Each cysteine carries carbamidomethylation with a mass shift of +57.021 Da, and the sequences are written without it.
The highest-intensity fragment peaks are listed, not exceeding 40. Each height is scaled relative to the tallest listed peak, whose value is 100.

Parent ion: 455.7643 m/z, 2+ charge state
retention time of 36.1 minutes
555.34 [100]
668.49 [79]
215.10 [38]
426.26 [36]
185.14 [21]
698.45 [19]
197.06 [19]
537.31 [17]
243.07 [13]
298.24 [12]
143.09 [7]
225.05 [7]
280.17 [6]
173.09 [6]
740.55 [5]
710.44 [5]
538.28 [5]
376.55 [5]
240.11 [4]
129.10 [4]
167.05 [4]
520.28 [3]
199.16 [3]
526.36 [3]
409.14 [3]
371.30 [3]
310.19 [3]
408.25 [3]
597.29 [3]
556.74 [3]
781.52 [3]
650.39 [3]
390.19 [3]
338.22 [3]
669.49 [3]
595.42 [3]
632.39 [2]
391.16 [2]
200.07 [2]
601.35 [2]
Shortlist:
1. ELIEQLR(+10) (prob. 99%)
Theoretical neutral mass: 909.5159 Da
Error: -2.0 ppm
Share of listed intensity explained: 79%
Backbone bonds with an ion: 6 of 6
Precursor neutral mass: 909.514 Da
Peaks accounted for:
555.34 [100] [y4]
668.49 [79] [y5]
215.10 [38] [a2]
426.26 [36] [y3]
185.14 [21] [y1]
698.45 [19] [a6]
197.06 [19] [none]
537.31 [17] [y4-H2O]
243.07 [13] [b2]
298.24 [12] [y2]
143.09 [7] [none]
225.05 [7] [b2-H2O]
280.17 [6] [y2-H2O]
173.09 [6] [none]
740.55 [5] [none]
710.44 [5] [none]
538.28 [5] [none]
376.55 [5] [none]
240.11 [4] [none]
129.10 [4] [none]
167.05 [4] [y1-H2O]
520.28 [3] [none]
199.16 [3] [none]
526.36 [3] [none]
409.14 [3] [none]
371.30 [3] [none]
310.19 [3] [none]
408.25 [3] [y3-H2O]
597.29 [3] [none]
556.74 [3] [none]
781.52 [3] [y6]
650.39 [3] [y5-H2O]
390.19 [3] [none]
338.22 [3] [b3-H2O]
669.49 [3] [y5 iso1]
595.42 [3] [none]
632.39 [2] [none]
391.16 [2] [none]
200.07 [2] [none]
601.35 [2] [none]

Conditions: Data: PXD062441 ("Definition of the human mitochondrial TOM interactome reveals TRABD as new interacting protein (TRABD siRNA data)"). The sample was prepared from Homo sapiens. The sample: strain: HEK293 Flp-In T-REx; material: whole cell lysate; medium: SILAC DMEM high glucose with 10% dialyzed FBS; time: 72 h after siRNA transfection; silac mix: TRABD siRNA versus non-targeting siRNA. Proteolysis: trypsin. Data were collected with HCD fragmentation on Orbitrap Ascend. Fragment masses are of low resolution, good to about 0.5 m/z.